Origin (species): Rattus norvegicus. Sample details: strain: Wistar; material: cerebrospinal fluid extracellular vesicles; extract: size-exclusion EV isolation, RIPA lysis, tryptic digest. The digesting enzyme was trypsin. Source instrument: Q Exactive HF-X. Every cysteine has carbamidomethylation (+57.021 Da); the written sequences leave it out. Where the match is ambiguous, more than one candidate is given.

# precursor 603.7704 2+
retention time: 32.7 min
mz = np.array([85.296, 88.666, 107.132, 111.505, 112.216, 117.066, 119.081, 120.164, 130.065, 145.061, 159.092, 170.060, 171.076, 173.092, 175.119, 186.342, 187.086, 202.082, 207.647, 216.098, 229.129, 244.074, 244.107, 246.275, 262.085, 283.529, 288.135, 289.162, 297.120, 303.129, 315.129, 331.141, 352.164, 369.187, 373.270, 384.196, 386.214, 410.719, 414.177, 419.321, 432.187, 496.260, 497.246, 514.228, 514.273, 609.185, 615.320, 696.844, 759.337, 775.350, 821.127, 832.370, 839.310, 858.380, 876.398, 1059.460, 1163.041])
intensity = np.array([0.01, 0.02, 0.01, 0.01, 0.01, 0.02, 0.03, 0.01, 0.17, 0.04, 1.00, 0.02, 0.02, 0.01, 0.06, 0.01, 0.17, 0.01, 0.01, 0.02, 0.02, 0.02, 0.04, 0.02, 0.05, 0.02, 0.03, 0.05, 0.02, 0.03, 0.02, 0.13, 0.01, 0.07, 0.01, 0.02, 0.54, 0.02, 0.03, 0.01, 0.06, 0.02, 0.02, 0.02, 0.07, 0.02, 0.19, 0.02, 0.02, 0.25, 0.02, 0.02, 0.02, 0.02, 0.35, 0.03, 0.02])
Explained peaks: a2 at 117.066, b2 at 145.061, W immonium at 159.092, y1 at 175.119, int. TC-H2O at 244.074, int. GW at 244.107, int. TC at 262.085, int. WT at 288.135, y3 at 289.162, b3 at 331.141, y4-NH3 at 369.187, y4 at 386.214, b4-H2O at 414.177, b4 at 432.187, y5-NH3 at 497.246, y5 at 514.273, y6 at 615.320, y7 at 775.350, y8-H2O at 858.380, y8 at 876.398
Matches: {"SGWTCTQPGGR": "99%"}
Modified residues: only the fixed ones
Explained intensity: 76%
Bond coverage: 8 of 10
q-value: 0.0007
Protein: Chemokine-like protein TAFA-5 (Tafa5, M0R7X9)
Location: 115-125
Species: Rattus norvegicus
Neutral mass: 1205.526 Da
Order not shown by the fragments: S1-G2